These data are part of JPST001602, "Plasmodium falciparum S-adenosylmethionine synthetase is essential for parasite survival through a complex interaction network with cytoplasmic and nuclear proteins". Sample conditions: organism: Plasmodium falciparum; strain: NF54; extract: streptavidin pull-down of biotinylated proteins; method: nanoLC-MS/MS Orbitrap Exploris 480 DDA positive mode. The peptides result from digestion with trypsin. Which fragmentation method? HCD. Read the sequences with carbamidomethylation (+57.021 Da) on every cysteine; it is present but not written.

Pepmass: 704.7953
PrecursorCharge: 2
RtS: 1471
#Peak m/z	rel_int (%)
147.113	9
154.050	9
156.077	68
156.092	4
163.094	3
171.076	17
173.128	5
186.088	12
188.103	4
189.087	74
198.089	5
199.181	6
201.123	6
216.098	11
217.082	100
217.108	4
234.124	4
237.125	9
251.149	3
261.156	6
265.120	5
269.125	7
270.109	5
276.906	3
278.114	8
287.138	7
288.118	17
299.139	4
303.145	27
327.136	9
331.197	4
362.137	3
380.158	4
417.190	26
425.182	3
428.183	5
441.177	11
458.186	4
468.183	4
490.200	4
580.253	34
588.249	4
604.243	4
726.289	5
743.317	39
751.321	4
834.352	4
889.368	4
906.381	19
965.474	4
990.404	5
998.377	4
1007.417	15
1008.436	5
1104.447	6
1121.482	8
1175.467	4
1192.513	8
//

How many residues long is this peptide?
11 residues long.

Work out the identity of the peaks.
y1 +H 156.077; y2 +F 303.145; y3 +N 417.190; y4 +Y 580.253; y5 +Y 743.317; y6 +Y 906.381; y7 +T 1007.417; y8 +N 1121.482; y9 +A 1192.513; b2 +SE 217.082; b3 +A 288.118; y5-NH3 726.289; y7-NH3 990.404; y8-NH3 1104.447; y9-NH3 1175.467; y9-NH3²⁺ 588.249; b3-H2O 270.109; a2 189.087; internal AN 186.088; internal NT-CO 188.103; internal NT-H2O 198.089; internal NT 216.098; internal TY-CO 237.125; internal TY 265.120; internal ANT-H2O 269.125; internal YN 278.114; internal ANT 287.138; internal YY-CO 299.139; internal YY 327.136; internal YNF 425.182; internal TYY 428.183; internal YYN 441.177; internal YYY 490.200; internal YYYN 604.243

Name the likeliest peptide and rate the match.
SEANTYYYNFH (confidence 99%)